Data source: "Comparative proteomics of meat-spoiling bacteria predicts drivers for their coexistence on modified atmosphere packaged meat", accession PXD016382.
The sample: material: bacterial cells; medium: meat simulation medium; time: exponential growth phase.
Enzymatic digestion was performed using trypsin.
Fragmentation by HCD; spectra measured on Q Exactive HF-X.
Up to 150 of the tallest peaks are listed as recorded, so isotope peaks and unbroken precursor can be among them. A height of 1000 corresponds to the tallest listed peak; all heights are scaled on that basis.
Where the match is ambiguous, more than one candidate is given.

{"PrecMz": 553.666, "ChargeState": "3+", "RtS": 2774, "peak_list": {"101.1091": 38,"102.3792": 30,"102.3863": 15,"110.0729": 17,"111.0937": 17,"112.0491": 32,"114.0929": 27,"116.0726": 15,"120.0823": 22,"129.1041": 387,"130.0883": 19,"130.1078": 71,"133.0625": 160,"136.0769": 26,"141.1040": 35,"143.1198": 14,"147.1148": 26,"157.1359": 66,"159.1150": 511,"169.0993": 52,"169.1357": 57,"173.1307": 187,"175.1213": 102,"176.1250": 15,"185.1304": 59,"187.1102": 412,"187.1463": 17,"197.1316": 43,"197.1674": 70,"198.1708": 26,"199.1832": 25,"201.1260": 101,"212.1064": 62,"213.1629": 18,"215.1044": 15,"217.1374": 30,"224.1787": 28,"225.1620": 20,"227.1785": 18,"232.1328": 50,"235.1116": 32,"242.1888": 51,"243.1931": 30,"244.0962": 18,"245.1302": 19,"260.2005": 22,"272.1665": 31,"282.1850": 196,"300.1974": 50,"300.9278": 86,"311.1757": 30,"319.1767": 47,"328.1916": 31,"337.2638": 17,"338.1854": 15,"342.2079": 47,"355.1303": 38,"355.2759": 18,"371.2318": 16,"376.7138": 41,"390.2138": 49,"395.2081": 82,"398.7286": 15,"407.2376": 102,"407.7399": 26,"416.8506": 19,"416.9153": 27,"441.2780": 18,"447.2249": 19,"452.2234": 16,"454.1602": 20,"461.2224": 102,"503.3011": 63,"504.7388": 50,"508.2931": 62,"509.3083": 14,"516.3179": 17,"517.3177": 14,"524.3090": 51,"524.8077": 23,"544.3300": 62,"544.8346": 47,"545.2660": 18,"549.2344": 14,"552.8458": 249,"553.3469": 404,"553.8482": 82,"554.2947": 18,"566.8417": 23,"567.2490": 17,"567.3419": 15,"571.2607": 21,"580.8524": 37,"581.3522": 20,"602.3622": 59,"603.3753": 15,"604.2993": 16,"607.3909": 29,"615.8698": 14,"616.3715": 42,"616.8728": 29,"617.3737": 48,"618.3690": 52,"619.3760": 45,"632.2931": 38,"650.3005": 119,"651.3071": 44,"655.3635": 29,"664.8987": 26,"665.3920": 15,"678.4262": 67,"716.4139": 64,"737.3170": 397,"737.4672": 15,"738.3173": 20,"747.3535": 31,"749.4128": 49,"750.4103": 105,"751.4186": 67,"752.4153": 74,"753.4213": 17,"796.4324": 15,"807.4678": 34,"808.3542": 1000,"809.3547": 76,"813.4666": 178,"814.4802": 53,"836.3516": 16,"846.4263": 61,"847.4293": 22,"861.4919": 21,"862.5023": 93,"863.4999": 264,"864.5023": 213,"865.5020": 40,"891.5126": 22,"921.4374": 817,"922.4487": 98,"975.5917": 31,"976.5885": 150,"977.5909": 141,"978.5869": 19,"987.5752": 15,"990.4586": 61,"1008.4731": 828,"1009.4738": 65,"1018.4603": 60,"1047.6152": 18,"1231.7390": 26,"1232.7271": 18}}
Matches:
1) LKDHQVAVVGIAPVVN 0.65
2) anything else 0.35
Measured neutral mass: 1657.976 Da
Ions assigned: 101.1091 [imm K], 110.0729 [imm H], 133.0625 [y1], 215.1044 [y2-NH3], 224.1787 [b2-H2O], 225.1620 [b2-NH3], 232.1328 [y2], 242.1888 [b2], 524.3090 [b10²⁺], 524.8077 [b10²⁺ isotope], 580.8524 [b11²⁺], 581.3522 [b11²⁺ isotope], 616.3715 [b12²⁺], 616.8728 [b12²⁺ isotope], 664.8987 [b13²⁺], 891.5126 [b8], 1047.6152 [b10], 1231.7390 [b12]